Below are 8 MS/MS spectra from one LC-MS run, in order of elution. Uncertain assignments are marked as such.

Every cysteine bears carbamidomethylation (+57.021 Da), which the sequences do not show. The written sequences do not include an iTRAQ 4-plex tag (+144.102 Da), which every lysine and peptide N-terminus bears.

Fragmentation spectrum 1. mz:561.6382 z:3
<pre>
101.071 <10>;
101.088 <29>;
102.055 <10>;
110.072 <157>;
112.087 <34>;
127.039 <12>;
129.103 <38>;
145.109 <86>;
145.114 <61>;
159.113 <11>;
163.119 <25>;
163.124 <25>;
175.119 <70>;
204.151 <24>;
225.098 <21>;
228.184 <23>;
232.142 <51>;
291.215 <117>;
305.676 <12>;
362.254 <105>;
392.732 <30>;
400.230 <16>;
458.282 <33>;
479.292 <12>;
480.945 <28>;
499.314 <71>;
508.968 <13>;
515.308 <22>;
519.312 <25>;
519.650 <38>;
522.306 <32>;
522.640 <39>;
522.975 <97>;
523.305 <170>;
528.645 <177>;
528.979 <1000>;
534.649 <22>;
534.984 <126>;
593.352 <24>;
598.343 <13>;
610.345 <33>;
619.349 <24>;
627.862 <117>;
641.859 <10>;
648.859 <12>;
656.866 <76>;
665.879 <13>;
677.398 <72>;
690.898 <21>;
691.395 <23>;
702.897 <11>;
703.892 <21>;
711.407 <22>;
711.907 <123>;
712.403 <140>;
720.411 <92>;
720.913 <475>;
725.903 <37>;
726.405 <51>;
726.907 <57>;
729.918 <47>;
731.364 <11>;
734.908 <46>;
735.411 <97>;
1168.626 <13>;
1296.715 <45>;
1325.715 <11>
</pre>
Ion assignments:
- immonium E, 102.055
- immonium H, 110.072
- immonium R-NH3, 112.087
- whole tag, 145.109
- b(1), 232.142
- y(1), 291.215
- y(4)-H2O^2+, 305.676
- y(2), 362.254
- y(5)^2+, 392.732
- b(3)-H3PO4, 400.230
- b(6)-H3PO4^2+, 479.292
- y(3), 499.314
- p-H3PO4^3+, 528.979
- y(7)^2+, 593.352
- y(4)-H2O, 610.345
- y(8)-H3PO4^2+, 627.862
- y(9)-H3PO4^2+, 677.398
Candidate: SVS(ph)KEREHAK (prob. 99%)

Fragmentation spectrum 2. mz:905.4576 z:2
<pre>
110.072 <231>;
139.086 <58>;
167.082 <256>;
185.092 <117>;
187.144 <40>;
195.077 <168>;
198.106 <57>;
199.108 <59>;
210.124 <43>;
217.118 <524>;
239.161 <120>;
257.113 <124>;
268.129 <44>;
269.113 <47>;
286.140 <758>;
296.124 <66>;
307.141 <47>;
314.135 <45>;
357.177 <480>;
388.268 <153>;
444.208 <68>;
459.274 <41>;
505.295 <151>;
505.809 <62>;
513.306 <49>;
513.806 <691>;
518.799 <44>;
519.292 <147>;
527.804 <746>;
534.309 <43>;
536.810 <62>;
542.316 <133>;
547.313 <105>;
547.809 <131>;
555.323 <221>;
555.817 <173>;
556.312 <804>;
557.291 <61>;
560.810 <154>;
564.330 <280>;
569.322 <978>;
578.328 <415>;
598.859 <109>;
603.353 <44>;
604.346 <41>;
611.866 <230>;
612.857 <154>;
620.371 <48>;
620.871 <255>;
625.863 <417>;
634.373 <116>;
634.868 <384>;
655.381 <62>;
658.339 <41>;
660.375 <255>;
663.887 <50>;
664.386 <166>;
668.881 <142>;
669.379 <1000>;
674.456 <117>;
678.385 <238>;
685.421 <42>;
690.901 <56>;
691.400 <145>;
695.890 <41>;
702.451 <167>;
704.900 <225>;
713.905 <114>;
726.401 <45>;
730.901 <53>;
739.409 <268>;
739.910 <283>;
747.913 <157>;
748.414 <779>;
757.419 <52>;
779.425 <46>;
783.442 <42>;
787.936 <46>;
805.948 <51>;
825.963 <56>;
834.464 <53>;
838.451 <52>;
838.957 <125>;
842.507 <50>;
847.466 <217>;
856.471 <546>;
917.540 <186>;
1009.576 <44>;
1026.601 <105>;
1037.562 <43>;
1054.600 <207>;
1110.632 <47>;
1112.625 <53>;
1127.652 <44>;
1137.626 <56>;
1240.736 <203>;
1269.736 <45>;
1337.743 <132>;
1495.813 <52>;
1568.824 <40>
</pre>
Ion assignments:
- immonium H, 110.072
- y(2)-H2O, 199.108
- y(2), 217.118
- y(3)-H3PO4, 286.140
- y(4)-H3PO4, 357.177
- y(5)-H3PO4, 444.208
- b(7)-H2O^2+, 518.799
- b(7)-NH3^2+, 519.292
- b(7)^2+, 527.804
- y(6)-H3PO4, 557.291
- b(8)-H2O^2+, 569.322
- b(8)^2+, 578.328
- b(9)-H2O^2+, 625.863
- b(9)^2+, 634.868
- y(7)-H3PO4, 658.339
- b(10)-H2O^2+, 669.379
- a(3), 674.456
- b(10)^2+, 678.385
- b(3)-NH3, 685.421
- b(3), 702.451
- b(11)-H2O^2+, 704.900
- b(11)^2+, 713.905
- b(12)-H3PO4^2+, 748.414
- b(5)-H2O, 842.507
- p-H3PO4^2+, 856.471
- b(6), 917.540
- a(7), 1026.601
- b(7), 1054.600
- b(8)-H2O, 1137.626
- b(10)-H2O, 1337.743
- b(12)-H3PO4, 1495.813
Candidate: RKEGTGHTLSAS(ph)PT (prob. 70%) / RKEGTGHTLS(ph)ASPT (prob. 30%)
These differ only in where the modification sits.

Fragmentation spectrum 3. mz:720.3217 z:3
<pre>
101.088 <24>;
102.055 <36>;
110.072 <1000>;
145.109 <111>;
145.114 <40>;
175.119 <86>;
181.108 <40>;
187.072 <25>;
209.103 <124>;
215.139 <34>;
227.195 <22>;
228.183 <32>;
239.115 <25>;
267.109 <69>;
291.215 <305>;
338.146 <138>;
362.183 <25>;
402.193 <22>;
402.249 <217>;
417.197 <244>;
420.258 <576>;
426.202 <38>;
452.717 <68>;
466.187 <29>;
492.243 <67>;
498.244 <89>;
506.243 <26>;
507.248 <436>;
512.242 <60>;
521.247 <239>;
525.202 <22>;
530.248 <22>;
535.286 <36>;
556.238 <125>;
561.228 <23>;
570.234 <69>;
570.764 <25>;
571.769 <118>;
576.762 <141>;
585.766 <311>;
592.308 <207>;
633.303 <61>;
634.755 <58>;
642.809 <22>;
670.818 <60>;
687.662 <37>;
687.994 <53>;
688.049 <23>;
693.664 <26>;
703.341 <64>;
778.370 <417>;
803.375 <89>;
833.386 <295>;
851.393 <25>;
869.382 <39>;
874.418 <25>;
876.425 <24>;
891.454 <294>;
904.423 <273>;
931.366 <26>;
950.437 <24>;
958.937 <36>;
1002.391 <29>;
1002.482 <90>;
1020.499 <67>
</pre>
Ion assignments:
- immonium E, 102.055
- immonium H, 110.072
- whole tag, 145.109
- int. AH-CO, 181.108
- int. DA, 187.072
- int. AH, 209.103
- int. HE-CO, 239.115
- int. HE, 267.109
- y(1), 291.215
- int. AHE, 338.146
- y(2)-H2O, 402.249
- b(7)-H3PO4^2+, 417.197
- y(2), 420.258
- b(8)-H3PO4^2+, 452.717
- b(7)^2+, 466.187
- b(9)-H3PO4^2+, 521.247
- y(3), 535.286
- b(9)-H2O^2+, 561.228
- b(9)^2+, 570.234
- y(9)-NH3^2+, 570.764
- b(10)-H3PO4^2+, 585.766
- y(4), 592.308
- b(10)^2+, 634.755
- b(12)-H3PO4^2+, 670.818
- p-H3PO4^3+, 687.662
- p-H3PO4^3+ M+1, 687.994
- y(5)-H2O, 703.341
- y(6), 778.370
- b(7)-H3PO4, 833.386
- y(7), 891.454
- b(8)-H3PO4, 904.423
- b(7), 931.366
- y(8)-H2O, 1002.482
- y(8), 1020.499
Candidate: S(ph)SSRSSDAHELGEGDEK (prob. 40%) / SSSRS(ph)SDAHELGEGDEK (prob. 15%) / SS(ph)SRSSDAHELGEGDEK (prob. 15%) / SSS(ph)RSSDAHELGEGDEK (prob. 15%)
These differ only in where the modification sits.

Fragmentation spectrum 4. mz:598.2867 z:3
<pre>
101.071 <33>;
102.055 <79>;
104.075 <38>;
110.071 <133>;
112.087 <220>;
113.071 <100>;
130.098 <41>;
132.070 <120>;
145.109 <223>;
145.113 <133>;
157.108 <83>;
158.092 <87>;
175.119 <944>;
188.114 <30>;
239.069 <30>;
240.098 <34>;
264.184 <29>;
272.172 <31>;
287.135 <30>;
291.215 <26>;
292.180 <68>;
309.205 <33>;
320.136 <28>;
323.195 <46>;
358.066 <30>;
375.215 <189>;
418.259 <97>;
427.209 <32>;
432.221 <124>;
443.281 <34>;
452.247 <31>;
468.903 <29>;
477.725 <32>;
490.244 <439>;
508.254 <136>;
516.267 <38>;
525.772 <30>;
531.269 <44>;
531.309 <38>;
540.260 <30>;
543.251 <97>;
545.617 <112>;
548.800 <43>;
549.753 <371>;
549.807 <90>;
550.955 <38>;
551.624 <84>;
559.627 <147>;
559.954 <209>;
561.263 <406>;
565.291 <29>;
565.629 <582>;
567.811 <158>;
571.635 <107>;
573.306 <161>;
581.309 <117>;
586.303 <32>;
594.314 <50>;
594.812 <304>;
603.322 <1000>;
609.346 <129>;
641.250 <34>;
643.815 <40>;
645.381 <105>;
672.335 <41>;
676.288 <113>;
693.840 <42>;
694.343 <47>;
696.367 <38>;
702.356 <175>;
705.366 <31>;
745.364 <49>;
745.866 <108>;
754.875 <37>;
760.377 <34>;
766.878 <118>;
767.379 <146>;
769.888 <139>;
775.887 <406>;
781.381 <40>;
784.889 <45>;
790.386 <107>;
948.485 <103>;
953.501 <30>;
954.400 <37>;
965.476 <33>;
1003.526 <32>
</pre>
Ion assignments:
- immonium Q, 101.071
- immonium E, 102.055
- immonium R-NH3, 112.087
- whole tag, 145.109
- y(1)-H2O, 157.108
- y(1)-NH3, 158.092
- y(1), 175.119
- a(1), 264.184
- y(2)-NH3, 287.135
- b(1), 292.180
- b(2)-H3PO4, 375.215
- y(3), 432.221
- b(3)-H3PO4, 490.244
- y(4)-H2O, 543.251
- y(4), 561.263
- p-H3PO4^3+, 565.629
- b(7)-H3PO4^2+, 567.811
- y(8)-H2O^2+, 594.314
- y(8)-NH3^2+, 594.812
- y(8)^2+, 603.322
- int. DTRK, 645.381
- y(5), 676.288
- b(9)-H3PO4^2+, 696.367
- y(10)-H3PO4^2+, 702.356
- y(6), 948.485
Candidate: FT(ph)DTRKDEQER (prob. 95%)

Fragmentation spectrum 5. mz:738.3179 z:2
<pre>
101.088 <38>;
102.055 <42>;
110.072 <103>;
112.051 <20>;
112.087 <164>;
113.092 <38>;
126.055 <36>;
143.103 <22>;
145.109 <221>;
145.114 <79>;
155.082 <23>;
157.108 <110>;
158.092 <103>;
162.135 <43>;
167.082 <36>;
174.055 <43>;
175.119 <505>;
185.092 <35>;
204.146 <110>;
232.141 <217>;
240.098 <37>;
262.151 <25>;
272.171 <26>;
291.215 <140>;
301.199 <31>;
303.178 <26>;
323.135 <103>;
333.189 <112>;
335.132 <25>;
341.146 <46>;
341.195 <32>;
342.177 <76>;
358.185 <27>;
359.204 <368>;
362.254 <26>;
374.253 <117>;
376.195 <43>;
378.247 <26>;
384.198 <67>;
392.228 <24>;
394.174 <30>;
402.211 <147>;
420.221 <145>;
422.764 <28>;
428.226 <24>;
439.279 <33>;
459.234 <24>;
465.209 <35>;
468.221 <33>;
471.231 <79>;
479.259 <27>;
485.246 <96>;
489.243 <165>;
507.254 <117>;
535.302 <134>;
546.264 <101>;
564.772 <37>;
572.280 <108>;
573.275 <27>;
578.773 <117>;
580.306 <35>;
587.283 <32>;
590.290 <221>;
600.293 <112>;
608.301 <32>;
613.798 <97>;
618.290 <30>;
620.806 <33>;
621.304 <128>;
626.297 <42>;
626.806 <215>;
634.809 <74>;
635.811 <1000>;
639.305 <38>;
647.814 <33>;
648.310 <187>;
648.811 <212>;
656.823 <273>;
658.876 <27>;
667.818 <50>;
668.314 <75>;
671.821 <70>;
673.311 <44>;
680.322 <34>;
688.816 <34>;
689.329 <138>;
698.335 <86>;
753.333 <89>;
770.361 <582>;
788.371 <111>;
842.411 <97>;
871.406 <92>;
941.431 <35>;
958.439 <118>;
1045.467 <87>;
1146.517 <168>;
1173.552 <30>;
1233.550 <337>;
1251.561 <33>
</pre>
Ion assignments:
- immonium R-NH3, 112.087
- immonium R-NH3 M+1, 113.092
- whole tag, 145.109
- y(1)-H2O, 157.108
- y(1)-NH3, 158.092
- y(1), 175.119
- a(1), 204.146
- b(1), 232.141
- y(2), 262.151
- b(2), 333.189
- y(3)-H2O, 341.195
- y(3)-NH3, 342.177
- y(3), 359.204
- a(3), 392.228
- b(3)-H2O, 402.211
- b(3), 420.221
- y(4)-H3PO4, 428.226
- a(4), 479.259
- y(5)-H3PO4, 485.246
- b(4)-H2O, 489.243
- b(4), 507.254
- a(5), 580.306
- b(5)-H2O, 590.290
- b(5), 608.301
- y(7)-H3PO4, 673.311
- p-H3PO4^2+, 689.329
- y(8)-H3PO4, 770.361
- y(9)-H3PO4, 871.406
- y(10)-H3PO4, 958.439
- y(11)-H3PO4, 1045.467
- y(12)-H3PO4, 1146.517
Candidate: STSSTPGMGS(ph)PSR (prob. 99%)

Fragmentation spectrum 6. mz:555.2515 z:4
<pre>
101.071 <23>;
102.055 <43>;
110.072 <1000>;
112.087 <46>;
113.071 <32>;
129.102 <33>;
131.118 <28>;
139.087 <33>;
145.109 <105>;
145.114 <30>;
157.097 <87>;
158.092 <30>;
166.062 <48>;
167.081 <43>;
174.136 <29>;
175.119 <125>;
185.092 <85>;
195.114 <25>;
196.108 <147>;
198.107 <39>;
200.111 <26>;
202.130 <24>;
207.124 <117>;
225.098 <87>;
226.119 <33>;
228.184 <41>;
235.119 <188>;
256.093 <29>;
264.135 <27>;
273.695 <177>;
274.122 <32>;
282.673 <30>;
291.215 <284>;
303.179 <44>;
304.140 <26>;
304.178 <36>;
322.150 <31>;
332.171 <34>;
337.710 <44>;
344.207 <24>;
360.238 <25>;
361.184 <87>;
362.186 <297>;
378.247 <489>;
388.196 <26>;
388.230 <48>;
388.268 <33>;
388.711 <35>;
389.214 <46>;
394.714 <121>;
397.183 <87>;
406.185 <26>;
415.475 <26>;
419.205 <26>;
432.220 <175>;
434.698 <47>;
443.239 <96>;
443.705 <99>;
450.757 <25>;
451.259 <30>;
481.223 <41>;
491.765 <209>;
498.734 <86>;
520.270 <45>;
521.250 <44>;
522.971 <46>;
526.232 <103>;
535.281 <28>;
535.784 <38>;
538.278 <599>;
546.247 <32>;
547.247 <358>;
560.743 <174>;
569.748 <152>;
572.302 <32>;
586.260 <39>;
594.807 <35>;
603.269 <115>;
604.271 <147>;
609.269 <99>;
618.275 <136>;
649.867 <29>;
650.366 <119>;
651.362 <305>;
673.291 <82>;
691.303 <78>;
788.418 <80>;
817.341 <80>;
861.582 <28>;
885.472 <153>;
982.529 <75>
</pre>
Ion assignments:
- immonium E, 102.055
- immonium H, 110.072
- whole tag, 145.109
- int. SP-CO, 157.097
- int. SP-H2O, 167.081
- a(1), 174.136
- int. SP, 185.092
- int. PP, 195.114
- b(1), 202.130
- int. PH-CO, 207.124
- int. HS, 225.098
- int. PH, 235.119
- int. LC, 274.122
- y(1), 291.215
- b(2), 303.179
- int. PHS-H2O, 304.140
- int. PHS, 322.150
- int. PPH, 332.171
- y(2)-H2O, 360.238
- y(2), 378.247
- y(5)^2+, 394.714
- int. PHSP, 419.205
- b(3), 432.220
- y(6)^2+, 443.239
- y(7)^2+, 491.765
- y(3)-H2O, 520.270
- y(3)-NH3, 521.250
- b(10)-H3PO4^2+, 526.232
- y(8)^2+, 535.281
- y(8)^2+ M+1, 535.784
- y(3), 538.278
- b(4), 547.247
- b(11)-H3PO4^2+, 569.748
- b(5)-H2O, 586.260
- y(9)-H2O^2+, 594.807
- b(5), 604.271
- b(12)-H3PO4^2+, 618.275
- y(4), 651.362
- b(6)-H2O, 673.291
- b(6), 691.303
- y(5), 788.418
- b(8)-H3PO4, 817.341
- y(6), 885.472
- y(7), 982.529
Candidate: GTEDGSGS(ph)PHSPPHLCSK (prob. 90%) / GTEDGSGSPHS(ph)PPHLCSK (prob. 5%)
These differ only in where the modification sits.

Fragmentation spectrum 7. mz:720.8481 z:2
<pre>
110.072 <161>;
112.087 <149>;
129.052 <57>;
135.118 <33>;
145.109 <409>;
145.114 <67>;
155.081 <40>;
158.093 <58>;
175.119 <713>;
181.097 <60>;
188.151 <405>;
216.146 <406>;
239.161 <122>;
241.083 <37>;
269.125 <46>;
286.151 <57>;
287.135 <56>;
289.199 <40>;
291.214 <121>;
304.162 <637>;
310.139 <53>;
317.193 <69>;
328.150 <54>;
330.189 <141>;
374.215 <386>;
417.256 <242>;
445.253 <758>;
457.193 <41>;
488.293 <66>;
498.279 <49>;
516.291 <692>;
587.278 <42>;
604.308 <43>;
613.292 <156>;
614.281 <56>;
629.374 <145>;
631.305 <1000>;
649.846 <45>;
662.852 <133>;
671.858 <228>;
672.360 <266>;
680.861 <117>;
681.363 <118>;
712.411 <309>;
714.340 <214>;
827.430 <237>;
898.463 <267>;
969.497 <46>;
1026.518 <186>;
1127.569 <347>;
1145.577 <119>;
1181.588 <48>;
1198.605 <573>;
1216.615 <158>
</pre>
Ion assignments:
- immonium R-NH3, 112.087
- whole tag, 145.109
- y(1)-NH3, 158.093
- y(1), 175.119
- a(1), 188.151
- b(1), 216.146
- y(2)-H2O, 286.151
- y(2)-NH3, 287.135
- a(2), 289.199
- y(2), 304.162
- int. PTE-H2O, 310.139
- b(2), 317.193
- int. PTE, 328.150
- b(3), 374.215
- a(4), 417.256
- b(4), 445.253
- int. PTEE, 457.193
- a(5), 488.293
- b(5)-H2O, 498.279
- b(5), 516.291
- y(5)-H2O, 613.292
- y(5)-NH3, 614.281
- b(6), 629.374
- y(5), 631.305
- p-H3PO4^2+, 671.858
- p-H3PO4^2+ M+1, 672.360
- b(7)-H3PO4, 712.411
- y(6)-H3PO4, 714.340
- y(7)-H3PO4, 827.430
- y(8)-H3PO4, 898.463
- y(9)-H3PO4, 969.497
- y(10)-H3PO4, 1026.518
- y(11)-H3PO4, 1127.569
Candidate: ATGAALT(ph)PTEER (prob. 99%)

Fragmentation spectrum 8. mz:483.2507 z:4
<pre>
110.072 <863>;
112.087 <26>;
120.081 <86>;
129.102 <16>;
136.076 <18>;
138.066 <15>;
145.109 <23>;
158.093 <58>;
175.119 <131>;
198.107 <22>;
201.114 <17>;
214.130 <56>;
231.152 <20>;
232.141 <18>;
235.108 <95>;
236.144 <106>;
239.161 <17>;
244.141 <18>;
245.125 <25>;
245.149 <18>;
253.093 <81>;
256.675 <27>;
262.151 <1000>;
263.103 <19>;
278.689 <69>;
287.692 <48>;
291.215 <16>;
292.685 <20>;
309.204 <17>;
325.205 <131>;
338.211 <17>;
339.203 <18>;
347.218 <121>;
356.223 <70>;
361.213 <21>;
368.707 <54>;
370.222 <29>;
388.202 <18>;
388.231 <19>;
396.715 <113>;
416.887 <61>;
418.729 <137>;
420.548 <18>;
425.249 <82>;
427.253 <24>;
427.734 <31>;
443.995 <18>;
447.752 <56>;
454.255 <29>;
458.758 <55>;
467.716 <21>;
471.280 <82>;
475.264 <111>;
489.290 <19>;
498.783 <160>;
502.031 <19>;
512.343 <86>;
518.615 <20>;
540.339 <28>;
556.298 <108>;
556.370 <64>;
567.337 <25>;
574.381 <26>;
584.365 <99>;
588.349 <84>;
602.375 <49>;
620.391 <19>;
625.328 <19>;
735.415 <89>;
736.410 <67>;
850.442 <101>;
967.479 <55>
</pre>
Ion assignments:
- immonium H, 110.072
- immonium R-NH3, 112.087
- immonium F, 120.081
- whole tag, 145.109
- y(1)-NH3, 158.093
- y(1), 175.119
- int. DF-CO, 235.108
- b(3)-H3PO4^2+, 236.144
- y(2)-H2O, 244.141
- y(2)-NH3, 245.125
- int. HD, 253.093
- y(2), 262.151
- int. DF, 263.103
- b(4)-H3PO4^2+, 292.685
- b(5)-H3PO4^2+, 361.213
- y(5)^2+, 368.707
- int. KD, 388.231
- y(9)^3+, 416.887
- b(6)-H3PO4^2+, 418.729
- y(6)^2+, 425.249
- p-H3PO4^4+, 458.758
- b(6)^2+, 467.716
- b(3)-H3PO4, 471.280
- int. SKD, 475.264
- y(7)^2+, 498.783
- y(8)^2+, 556.298
- b(4)-H3PO4, 584.365
- int. LSKD, 588.349
- int. FLSK, 620.391
- y(5), 736.410
Candidate: RTS(ph)IHDFLSKDSR (prob. 65%) / RT(ph)SIHDFLSKDSR (prob. 35%)
These differ only in where the modification sits.

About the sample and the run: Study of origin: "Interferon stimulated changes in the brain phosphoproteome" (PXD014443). Sample source (organism): Mus musculus. The sample: material: primary astrocytes; extract: singly phosphorylated peptides; fraction: 2. Proteins were subjected to digestion with trypsin. What were the spectra measured on? Q Exactive.